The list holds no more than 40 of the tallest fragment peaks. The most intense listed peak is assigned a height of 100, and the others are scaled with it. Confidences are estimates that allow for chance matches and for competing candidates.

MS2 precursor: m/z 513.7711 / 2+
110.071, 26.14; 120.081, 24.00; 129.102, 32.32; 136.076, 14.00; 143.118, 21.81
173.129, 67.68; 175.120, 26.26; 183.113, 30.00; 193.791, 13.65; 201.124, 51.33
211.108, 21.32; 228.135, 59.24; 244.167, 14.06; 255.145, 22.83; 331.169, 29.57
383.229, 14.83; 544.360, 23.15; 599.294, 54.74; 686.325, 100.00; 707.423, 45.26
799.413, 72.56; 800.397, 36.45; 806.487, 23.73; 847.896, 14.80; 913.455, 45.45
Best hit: LNLSFNYR (confident, 99%)
Modified residues: none
Error: -1.7 ppm
Explained intensity: 64%
From protein: Toll-like receptor 9 (Tlr9, Q9EQU3)
Order taken from the database: F5-Y7
Peak assignments: 120.08 = F immonium; 136.08 = Y immonium; 173.13 = int(LS-CO); 175.12 = y1; 183.11 = int(LS-H2O); 201.12 = int(LS); 211.11 = b2-NH3; 228.14 = b2; 599.29 = y4; 686.33 = y5; 799.41 = y6; 913.46 = y7

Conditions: The analysed material came from Mus musculus. The proteins underwent trypsin digestion. Spectra were recorded on Orbitrap Exploris 480 using HCD fragmentation.